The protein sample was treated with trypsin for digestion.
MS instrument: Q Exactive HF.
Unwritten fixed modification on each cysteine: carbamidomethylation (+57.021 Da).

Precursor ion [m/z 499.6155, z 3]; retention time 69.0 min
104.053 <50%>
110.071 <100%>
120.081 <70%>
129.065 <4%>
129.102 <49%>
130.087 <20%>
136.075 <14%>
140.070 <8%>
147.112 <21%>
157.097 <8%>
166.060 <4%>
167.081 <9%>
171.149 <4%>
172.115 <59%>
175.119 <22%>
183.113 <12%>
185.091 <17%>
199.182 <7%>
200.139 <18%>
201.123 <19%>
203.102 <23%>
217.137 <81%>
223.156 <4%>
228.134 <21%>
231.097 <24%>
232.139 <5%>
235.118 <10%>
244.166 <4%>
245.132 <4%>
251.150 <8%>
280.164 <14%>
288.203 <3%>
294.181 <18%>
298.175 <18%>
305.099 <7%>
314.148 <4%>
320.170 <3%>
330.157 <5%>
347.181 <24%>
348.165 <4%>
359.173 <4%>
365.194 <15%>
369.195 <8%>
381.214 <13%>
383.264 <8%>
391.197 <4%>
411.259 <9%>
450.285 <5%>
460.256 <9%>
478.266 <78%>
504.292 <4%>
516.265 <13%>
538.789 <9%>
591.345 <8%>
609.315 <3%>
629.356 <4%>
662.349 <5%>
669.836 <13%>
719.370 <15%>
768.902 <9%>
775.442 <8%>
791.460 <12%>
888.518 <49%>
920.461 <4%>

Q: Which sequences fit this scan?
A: MINIHPSLLPSFK
Probability: 99%

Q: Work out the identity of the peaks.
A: [(104.053, "immonium M"), (110.071, "immonium H"), (120.081, "immonium F"), (129.102, "y1-H2O"), (130.087, "y1-NH3"), (147.112, "y1"), (157.097, "int(PS-CO)"), (167.081, "int(PS-H2O)"), (183.113, "int(SL-H2O)"), (185.091, "int(PS)"), (200.139, "int(IN-CO)"), (201.123, "int(SL)"), (217.137, "a2"), (223.156, "int(IH-CO)"), (228.134, "int(IN)"), (235.118, "int(HP)"), (245.132, "b2"), (251.150, "int(IH)"), (280.164, "int(PSL-H2O)"), (294.181, "y2"), (298.175, "int(PSL)"), (359.173, "b3"), (365.194, "int(NIH)"), (381.214, "y3"), (411.259, "int(PSLL)"), (460.256, "y4-H2O"), (478.266, "y4"), (504.292, "y9-H2O++"), (591.345, "y5"), (609.315, "b5"), (791.460, "y7"), (888.518, "y8")]

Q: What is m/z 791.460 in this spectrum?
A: The identity of the m/z 791.460 peak is y7: the last 7 residues (SLLPSFK), charge 1+.

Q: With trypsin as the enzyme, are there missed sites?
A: No missed sites.

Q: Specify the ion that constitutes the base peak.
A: The identity of the m/z 110.071 peak is immonium H: the immonium ion of histidine.